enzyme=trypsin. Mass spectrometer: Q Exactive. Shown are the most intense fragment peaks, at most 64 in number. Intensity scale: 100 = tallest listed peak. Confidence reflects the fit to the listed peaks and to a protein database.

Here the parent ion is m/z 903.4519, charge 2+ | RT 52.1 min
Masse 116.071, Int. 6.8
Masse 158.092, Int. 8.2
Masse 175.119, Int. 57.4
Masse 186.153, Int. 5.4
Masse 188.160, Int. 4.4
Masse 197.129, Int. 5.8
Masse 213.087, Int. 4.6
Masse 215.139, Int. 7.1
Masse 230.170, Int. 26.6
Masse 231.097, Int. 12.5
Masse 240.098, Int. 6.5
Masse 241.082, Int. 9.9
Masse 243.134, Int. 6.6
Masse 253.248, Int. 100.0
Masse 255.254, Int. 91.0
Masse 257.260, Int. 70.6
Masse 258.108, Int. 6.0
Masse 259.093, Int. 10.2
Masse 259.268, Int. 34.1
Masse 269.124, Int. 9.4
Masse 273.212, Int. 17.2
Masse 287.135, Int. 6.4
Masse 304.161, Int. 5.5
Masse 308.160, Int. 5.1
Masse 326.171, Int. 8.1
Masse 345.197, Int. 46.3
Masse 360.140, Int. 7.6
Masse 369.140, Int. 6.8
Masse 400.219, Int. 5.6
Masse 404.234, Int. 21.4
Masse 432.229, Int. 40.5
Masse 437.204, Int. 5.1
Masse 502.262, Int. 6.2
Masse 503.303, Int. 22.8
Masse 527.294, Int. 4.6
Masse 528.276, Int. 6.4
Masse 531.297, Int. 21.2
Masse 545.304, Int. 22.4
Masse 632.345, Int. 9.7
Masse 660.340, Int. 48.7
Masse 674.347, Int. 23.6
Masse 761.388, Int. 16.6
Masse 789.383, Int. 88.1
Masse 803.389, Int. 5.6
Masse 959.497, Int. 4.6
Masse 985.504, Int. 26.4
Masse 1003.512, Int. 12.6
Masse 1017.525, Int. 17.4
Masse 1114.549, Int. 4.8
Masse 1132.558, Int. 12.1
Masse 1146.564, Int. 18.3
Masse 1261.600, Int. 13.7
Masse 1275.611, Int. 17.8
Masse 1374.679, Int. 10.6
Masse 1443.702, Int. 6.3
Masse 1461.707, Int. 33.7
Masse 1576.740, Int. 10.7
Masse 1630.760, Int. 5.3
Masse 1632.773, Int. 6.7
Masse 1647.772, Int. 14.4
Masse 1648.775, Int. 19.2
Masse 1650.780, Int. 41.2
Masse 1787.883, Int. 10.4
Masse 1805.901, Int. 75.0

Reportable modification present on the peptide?
Yes, as follows: a TMT 6/10/11-plex tag on the N-terminus.

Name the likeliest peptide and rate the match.
1. [+229.1629]-DSVEEITEEQLER	0.99

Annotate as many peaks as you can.
| m/z | ion |
|---|---|
| 158.092 | y1-NH3 |
| 175.119 | y1 |
| 197.129 | internal IT-H2O |
| 213.087 | internal TE-H2O |
| 215.139 | internal IT |
| 230.170 | cleaved tag |
| 231.097 | internal TE |
| 240.098 | internal EQ-H2O |
| 241.082 | internal EE-H2O |
| 243.134 | internal EI |
| 258.108 | internal EQ |
| 259.093 | internal EE |
| 287.135 | y2-NH3 |
| 304.161 | y2 |
| 345.197 | b1 |
| 360.140 | internal TEE |
| 400.219 | y3-NH3 |
| 404.234 | a2 |
| 432.229 | b2 |
| 503.303 | a3 |
| 527.294 | y4-H2O |
| 528.276 | y4-NH3 |
| 531.297 | b3 |
| 545.304 | y4 |
| 632.345 | a4 |
| 660.340 | b4 |
| 674.347 | y5 |
| 761.388 | a5 |
| 789.383 | b5 |
| 803.389 | y6 |
| 985.504 | b7-H2O |
| 1003.512 | b7 |
| 1017.525 | y8 |
| 1114.549 | b8-H2O |
| 1132.558 | b8 |
| 1146.564 | y9 |
| 1261.600 | b9 |
| 1275.611 | y10 |
| 1374.679 | y11 |
| 1443.702 | y12-H2O |
| 1461.707 | y12 |
| 1805.901 | p |

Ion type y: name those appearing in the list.
y1, y2, y4, y5, y6, y8, y9, y10, y11 and y12.

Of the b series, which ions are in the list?
b1, b2, b3, b4, b5, b7, b8 and b9.